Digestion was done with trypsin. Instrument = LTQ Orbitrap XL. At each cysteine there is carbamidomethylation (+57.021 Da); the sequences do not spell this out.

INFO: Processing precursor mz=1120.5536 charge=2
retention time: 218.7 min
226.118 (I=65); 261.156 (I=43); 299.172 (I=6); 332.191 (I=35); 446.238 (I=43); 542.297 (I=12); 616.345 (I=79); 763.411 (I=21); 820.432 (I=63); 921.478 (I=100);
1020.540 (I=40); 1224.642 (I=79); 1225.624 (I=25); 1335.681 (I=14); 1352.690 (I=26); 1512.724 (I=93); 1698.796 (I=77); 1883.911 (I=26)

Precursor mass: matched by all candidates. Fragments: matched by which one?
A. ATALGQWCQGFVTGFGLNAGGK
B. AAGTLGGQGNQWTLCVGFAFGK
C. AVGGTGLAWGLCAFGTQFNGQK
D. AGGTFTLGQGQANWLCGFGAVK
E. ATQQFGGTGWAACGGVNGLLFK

Selected: A, ATALGQWCQGFVTGFGLNAGGK. Ion matches (b and y): 14 for A, 0 for B, 2 for C, 0 for D and 0 for E.

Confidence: 99%
Ion assignments:
b3-18 226.118
y3 261.156
int LGQ 299.172
y4 332.191
y5 446.238
b6 542.297
y7 616.345
y8 763.411
y9 820.432
y10 921.478
y11 1020.540
y13 1224.642
y14-17 1335.681
y14 1352.690
y15 1512.724
y16 1698.796
y18 1883.911